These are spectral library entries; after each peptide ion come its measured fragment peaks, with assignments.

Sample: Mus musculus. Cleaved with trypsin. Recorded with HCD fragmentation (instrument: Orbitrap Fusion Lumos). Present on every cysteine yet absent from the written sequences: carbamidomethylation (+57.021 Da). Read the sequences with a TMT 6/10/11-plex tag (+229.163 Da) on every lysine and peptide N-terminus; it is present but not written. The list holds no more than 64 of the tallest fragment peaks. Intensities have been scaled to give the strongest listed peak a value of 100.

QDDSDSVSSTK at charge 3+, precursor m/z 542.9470
173.149	2	?
175.119	3	?
178.198	4	?
178.204	14	?
230.161	2	y2-18^2
230.170	23	intact tag
264.671	2	?
273.212	5	?
301.207	16	?
326.533	2	?
344.249	100	?
344.266	2	?
358.229	3	b1
370.229	3	?
376.276	39	y1
399.756	2	?
400.257	2	?
440.770	3	?
444.261	23	?
448.785	4	?
452.201	6	?
453.777	4	?
462.783	2	?
471.276	4	?
473.255	5	b2
473.328	5	?
477.323	10	y2
487.308	7	?
493.289	2	?
499.271	31	?
501.775	3	?
502.295	19	?
505.318	57	?
528.334	2	?
532.830	5	?
534.276	4	?
538.816	2	?
546.828	3	?
553.249	3	?
559.288	2	?
564.355	10	y3
581.243	9	?
588.282	9	b3
597.351	3	?
598.338	2	?
611.348	3	?
614.804	2	?
615.366	4	?
616.350	15	?
634.360	48	y4-17
651.387	17	y4
675.313	4	b4
681.321	4	?
703.382	4	?
733.394	3	?
785.353	2	?
790.341	16	b5
849.377	3	a6
850.380	3	?
859.361	13	b6-18
860.364	15	b6-18+i
877.373	11	b6
878.376	15	?
949.448	2	?
Conf.: high, 99%